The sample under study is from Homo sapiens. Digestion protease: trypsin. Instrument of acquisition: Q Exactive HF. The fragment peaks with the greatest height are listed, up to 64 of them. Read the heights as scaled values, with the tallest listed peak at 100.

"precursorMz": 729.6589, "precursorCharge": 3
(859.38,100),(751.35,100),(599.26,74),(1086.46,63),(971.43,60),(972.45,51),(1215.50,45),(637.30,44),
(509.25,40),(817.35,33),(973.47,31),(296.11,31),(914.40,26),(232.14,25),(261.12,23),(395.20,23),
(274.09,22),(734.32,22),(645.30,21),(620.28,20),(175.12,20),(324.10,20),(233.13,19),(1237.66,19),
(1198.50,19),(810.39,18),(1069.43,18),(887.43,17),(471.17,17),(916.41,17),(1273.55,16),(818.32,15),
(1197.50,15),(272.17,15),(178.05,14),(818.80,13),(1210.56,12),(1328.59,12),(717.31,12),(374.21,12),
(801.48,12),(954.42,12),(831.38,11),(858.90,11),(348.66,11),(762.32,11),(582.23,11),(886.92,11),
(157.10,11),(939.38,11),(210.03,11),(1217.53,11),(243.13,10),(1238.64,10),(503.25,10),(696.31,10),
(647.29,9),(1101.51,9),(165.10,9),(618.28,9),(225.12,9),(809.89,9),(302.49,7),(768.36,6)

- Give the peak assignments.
  175.12 y1, 232.14 y2, 395.20 y3, 509.25 y4, 637.30 y5, 751.35 y6, 914.40 y7, 971.43 y8, 1086.46 y9, 1215.50 y10, 1328.59 y11, 599.26 b4, 696.31 b5, 348.66 b5++, 859.38 b6, 1101.51 b8, 1273.55 b10, 620.28 y5-NH3, 734.32 y6-NH3, 954.42 y8-NH3, 1069.43 y9-NH3, 1197.50 y10-H2O, 582.23 b4-NH3, 831.38 a6, 225.12 int. LE-H2O, 233.13 int. PY-CO, 243.13 int. LE, 261.12 int. PY, 296.11 int. C(+57.02)Y-CO, 324.10 int. C(+57.02)Y, 374.21 int. PYL, 471.17 int. C(+57.02)YF, 503.25 int. PYLE, 1198.50 y10-H2O 13C

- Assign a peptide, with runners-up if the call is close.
  KC(+57.02)YFPYLEN(+0.98)GYNQNYGR (confident)